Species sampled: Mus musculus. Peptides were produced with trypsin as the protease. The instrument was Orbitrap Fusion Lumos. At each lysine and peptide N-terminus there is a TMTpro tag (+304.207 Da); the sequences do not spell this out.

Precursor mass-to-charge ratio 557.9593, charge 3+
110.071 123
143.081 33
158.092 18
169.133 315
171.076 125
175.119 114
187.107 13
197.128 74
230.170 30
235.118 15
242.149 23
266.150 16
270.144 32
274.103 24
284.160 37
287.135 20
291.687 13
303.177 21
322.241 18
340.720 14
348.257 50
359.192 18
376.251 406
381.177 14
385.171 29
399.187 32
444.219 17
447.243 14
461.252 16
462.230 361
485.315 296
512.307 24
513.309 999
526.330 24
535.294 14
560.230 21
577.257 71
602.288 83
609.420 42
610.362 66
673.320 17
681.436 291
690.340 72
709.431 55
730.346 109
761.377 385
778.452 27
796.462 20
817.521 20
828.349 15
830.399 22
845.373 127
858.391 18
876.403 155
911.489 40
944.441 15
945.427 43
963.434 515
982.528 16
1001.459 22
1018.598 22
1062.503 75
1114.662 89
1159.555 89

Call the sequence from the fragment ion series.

Neutral precursor mass: 1670.856 Da, from m/z 557.9593 at charge 3+.

y ions in order from the C-terminus, measured from water plus a proton (19.018):
y1 175.119: +156.101 = R
y ion 462.230: +287.111 = a gap, perhaps T + W
y ion 577.257: +115.027 = D
y ion 690.340: +113.083 = L/I
y ion 761.377: +71.037 = A
y ion 876.403: +115.026 = tentatively D
y ion 963.434: +87.031 = S
y ion 1062.503: +99.069 = V
y ion 1159.555: +97.052 = P
Delta (MH+ - last y): 512.31 = a gap, perhaps A + H, after taking off the terminal +304.21

b ladder, starting at 1.007 for a proton, read from the N-terminus:
b1 376.251: +375.244 = A with the terminal +304.21
b2 513.309: +137.058 = H
b3 610.362: +97.053 = P
b4 709.431: +99.069 = V
b5 796.462: +87.031 = S
b6 911.489: +115.027 = tentatively D
b7 982.528: +71.039 = A

These singly charged ions give only part of the sequence: AHPVS(115.027 Da)ALD(287.111 Da)R. Leu and Ile weigh the same, so both are written L.

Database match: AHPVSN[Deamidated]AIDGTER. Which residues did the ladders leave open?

115.027: N[Deamidated], 115.027 by calculation
287.111: GTE, 287.112 by calculation
Whole peptide: calculated 1670.855 Da, measured 1670.856.

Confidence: 99%
Peaks accounted for: y(1) 175.119; y(4) 462.230; y(5) 577.257; y(6) 690.340; y(7) 761.377; y(8) 876.403; y(9) 963.434; y(10) 1062.503; y(11) 1159.555; b(1) 376.251; b(2) 513.309; b(3) 610.362; b(4) 709.431; b(5) 796.462; b(6) 911.489; b(7) 982.528; y(1)-17 158.092; y(2)-17 287.135; y(4)-18 444.219; y(5)-17 560.230; y(6)-17 673.320; y(8)-18 858.391; y(9)-18 945.427; b(5)-18 778.452; b(6)-18(2+) 447.243; a(1) 348.257; a(2) 485.315; a(4) 681.436; int PV-28 169.133; int VS 187.107; int PV 197.128; int HP 235.118; int PVS-18 266.150; int SN[Deamidated]A 274.103; int PVS 284.160; int PVSN[Deamidated] 399.187; imm. H 110.071